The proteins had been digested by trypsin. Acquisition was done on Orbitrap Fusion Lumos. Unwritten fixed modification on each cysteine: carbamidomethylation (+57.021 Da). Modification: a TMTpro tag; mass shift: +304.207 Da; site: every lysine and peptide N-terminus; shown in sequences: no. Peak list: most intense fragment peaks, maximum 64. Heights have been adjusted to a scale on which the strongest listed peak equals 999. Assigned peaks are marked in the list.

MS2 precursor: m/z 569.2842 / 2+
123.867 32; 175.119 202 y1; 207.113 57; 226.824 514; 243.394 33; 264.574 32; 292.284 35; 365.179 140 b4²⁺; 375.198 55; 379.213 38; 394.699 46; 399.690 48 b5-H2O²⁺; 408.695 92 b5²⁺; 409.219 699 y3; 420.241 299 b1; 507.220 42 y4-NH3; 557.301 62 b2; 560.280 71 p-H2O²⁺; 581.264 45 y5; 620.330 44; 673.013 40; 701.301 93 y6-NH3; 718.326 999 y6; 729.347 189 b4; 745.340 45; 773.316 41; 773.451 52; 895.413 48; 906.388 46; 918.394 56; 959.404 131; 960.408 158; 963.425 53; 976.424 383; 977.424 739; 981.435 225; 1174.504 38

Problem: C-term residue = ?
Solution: Arginine, symbol R.

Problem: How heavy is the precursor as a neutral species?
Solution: 1136.554 Da, calculated as (m/z − 1.00728) × 2.

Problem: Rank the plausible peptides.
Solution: DHGDSFR (strong, 90%)

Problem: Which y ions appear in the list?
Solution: y1, y3, y5 and y6.

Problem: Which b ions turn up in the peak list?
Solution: b1, b2, b4 and b5.